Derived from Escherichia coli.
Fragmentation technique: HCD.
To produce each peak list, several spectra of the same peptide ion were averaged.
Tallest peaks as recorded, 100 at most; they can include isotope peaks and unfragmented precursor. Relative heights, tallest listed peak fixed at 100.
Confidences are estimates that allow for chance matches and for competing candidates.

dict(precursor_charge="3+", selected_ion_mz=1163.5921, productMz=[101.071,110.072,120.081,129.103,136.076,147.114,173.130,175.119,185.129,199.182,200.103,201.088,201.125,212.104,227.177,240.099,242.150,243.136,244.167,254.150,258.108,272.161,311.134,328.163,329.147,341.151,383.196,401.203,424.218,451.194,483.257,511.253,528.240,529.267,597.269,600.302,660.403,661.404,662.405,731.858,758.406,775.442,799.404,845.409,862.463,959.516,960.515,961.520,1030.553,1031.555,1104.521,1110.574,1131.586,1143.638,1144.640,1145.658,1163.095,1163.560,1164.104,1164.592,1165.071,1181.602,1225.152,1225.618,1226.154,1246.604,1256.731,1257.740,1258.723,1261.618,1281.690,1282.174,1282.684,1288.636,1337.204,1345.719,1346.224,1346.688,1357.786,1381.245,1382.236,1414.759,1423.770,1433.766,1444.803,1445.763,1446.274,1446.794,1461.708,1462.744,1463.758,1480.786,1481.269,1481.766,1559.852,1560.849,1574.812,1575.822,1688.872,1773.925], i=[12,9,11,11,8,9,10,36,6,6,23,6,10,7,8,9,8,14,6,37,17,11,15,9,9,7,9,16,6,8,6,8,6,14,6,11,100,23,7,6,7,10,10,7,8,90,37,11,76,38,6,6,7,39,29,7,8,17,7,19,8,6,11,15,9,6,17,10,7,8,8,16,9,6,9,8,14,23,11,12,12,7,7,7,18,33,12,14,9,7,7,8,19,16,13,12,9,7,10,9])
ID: KASQNTLN(deam)AYGPM(ox)LPELLGGSADLAPSN(deam)LTIWK, likely or KASQN(deam)TLNAYGPM(ox)LPELLGGSADLAPSN(deam)LTIWK, long shot
The site of the modification is ambiguous.
Peaks accounted for, taking the likeliest candidate: y(1) 147.114, y(5) 660.403, y(6) 775.442, y(7) 862.463, y(8) 959.516, y(9) 1030.553, y(10) 1143.638, y(28)²⁺ 1480.786, b(5) 529.267, b(12) 1246.604, y(1)-H2O 129.103, y(6)-NH3 758.406, b(5)-H2O 511.253, b(29)-H2O²⁺ 1462.744, TLN(deam)A internal 401.203, Q immonium 101.071, Y immonium 136.076, y(5) M+1 661.404, y(5) M+2 662.405, y(8) M+1 960.515, y(8) M+2 961.520, y(9) M+1 1031.555, y(10) M+1 1144.640, y(10) M+2 1145.658, y(28)²⁺ M+1 1481.269, y(28)²⁺ M+2 1481.766